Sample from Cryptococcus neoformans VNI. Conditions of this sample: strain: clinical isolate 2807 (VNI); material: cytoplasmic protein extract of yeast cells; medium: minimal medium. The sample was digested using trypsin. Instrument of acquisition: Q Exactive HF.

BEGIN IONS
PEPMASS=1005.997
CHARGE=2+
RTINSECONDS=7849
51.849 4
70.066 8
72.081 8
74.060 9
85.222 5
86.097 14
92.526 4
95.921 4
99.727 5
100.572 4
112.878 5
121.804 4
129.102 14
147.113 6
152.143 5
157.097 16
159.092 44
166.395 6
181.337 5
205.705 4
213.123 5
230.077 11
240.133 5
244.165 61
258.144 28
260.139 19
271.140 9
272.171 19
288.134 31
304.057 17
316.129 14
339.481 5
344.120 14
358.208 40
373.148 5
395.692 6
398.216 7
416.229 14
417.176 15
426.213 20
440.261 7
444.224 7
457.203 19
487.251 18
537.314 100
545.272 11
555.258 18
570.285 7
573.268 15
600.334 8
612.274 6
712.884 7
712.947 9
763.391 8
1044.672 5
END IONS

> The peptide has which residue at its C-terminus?
Lysine, written K.

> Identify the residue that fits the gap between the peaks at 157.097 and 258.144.
The step is 101.047; threonine (T) has residue mass 101.048 and matches it.

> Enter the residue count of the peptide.
Residues: 17.

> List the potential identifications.
GVTWEGQTLFEYLENPK
Estimated probability: 99%

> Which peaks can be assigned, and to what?
Imm-P = 70.066; Imm-V = 72.081; Imm-T = 74.060; Imm-L/I = 86.097; a2 = 129.102; y1 = 147.113; b2 = 157.097; Imm-W = 159.092; b3-H2O = 240.133; y2 = 244.165; b3 = 258.144; int(TW-CO) = 260.139; int(TW) = 288.134; int(WE) = 316.129; y3 = 358.208; int(WEG) = 373.148; a4 = 416.229; int(TWE) = 417.176; b4-H2O = 426.213; b4 = 444.224; y4 = 487.251; a5 = 545.272; b5-H2O = 555.258; b5 = 573.268; y5 = 600.334; b6-H2O = 612.274; y6 = 763.391

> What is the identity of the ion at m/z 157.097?
It is b2 at m/z 157.097: the first 2 residues (GV), charge 1+.

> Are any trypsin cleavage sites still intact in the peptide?
Zero.

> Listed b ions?
b2, b3, b4 and b5.

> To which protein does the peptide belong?
Cytochrome c (CNAG_00716, J9VHI6), residues 64 to 80.